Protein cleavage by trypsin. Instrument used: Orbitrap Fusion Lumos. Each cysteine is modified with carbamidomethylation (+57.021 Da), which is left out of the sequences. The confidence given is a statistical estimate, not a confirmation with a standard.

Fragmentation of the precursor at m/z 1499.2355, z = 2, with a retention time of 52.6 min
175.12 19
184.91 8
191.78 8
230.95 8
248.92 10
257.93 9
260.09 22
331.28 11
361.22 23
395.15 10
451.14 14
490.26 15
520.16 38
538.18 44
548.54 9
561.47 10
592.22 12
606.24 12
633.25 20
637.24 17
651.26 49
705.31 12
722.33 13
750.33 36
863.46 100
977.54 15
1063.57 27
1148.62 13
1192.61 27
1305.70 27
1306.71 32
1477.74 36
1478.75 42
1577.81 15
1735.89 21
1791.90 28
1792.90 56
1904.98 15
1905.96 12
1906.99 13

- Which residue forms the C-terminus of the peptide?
  Arginine, R.

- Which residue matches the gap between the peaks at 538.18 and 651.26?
  The gap amounts to 113.08; the matching residue is leucine or isoleucine (L/I) at residue mass 113.08.

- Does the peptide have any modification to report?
  Modifications to report: none.

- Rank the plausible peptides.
  SGDYDIVITEIGGTVGDIESLPYIESVR
How sure: 99%

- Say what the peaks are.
  863.46 (y7), 1792.90 (y17 isotope), 651.26 (b6), 538.18 (b5), 1478.75 (y13 isotope), 520.16 (b5-18), 1477.74 (y13), 750.33 (b7), 1306.71 (y11 isotope), 1791.90 (y17), 1305.70 (y11), 1063.57 (y9), 1192.61 (y10), 361.22 (y3), 260.09 (b3), 633.25 (b6-18), 175.12 (y1), 490.26 (y4), 1904.98 (y18), 451.14 (internal GDYD), 722.33 (a7)

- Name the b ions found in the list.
  b3, b5, b6 and b7.

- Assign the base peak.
  mz=863.46; ion=y7; description=the last 7 residues (PYIESVR), charge 1+

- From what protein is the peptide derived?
  CTP synthase (pyrG, A5FHA4), residues 134 to 161.

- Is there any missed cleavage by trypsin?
  It has none.